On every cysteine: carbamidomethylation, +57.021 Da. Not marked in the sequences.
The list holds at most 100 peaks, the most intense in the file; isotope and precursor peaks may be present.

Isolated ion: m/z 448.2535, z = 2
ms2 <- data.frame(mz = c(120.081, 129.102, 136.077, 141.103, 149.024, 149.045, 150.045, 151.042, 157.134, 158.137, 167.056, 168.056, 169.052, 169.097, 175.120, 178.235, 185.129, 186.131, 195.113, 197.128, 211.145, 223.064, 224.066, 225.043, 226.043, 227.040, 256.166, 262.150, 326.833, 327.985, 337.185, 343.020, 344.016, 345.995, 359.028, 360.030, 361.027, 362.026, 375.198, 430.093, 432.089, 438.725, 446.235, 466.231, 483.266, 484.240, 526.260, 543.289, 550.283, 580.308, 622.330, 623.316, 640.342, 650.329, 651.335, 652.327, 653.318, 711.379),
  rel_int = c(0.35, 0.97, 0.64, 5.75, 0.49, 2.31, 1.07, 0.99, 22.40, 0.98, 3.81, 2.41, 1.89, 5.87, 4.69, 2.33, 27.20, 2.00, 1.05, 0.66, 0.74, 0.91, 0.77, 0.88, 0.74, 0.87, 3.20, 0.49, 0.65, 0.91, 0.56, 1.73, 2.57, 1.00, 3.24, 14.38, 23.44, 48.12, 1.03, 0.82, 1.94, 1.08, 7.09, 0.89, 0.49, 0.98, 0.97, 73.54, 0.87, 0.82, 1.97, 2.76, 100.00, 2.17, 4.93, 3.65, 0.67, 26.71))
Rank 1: ALAPPAAER - 0.99
Formula: C39H66N12O12
Calculated monoisotopic mass: 894.4923 Da
Precursor error: +0.1 ppm
Explained intensity: 68%
Cleavages seen: 6 of 8
Source protein: Exportin-5 (LOC113501866, A0A7E5WEY1)
Protein positions: 861-869
Observed mass: 894.492 Da
Order taken from the database: A1-L2, A7-E8
Peak labels: 141.103 [int. AP-CO]; 157.134 [a2]; 158.137 [a2 isotope]; 169.097 [int. AP]; 175.120 [y1]; 185.129 [b2]; 186.131 [b2 isotope]; 195.113 [int. PP]; 256.166 [b3]; 337.185 [int. APPA]; 375.198 [y3]; 446.235 [y4]; 466.231 [int. PPAAE]; 526.260 [y5-NH3]; 543.289 [y5]; 622.330 [y6-H2O]; 623.316 [y6-NH3]; 640.342 [y6]; 711.379 [y7]

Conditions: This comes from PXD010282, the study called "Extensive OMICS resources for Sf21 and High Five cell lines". Species listed for the study: Spodoptera frugiperda and Trichoplusia ni. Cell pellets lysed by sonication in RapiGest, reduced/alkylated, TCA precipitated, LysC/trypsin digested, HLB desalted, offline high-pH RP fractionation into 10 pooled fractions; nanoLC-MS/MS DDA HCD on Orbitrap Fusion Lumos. Sample details: strain: High Five; material: cells; extract: tryptic peptides, high pH reversed-phase prefractionated; method: MaxQuant Andromeda peak list, HCD FTMS. The proteins were cleaved with trypsin. The peak lists were processed by MaxQuant, which moves fragments of known charge to their 1+ m/z.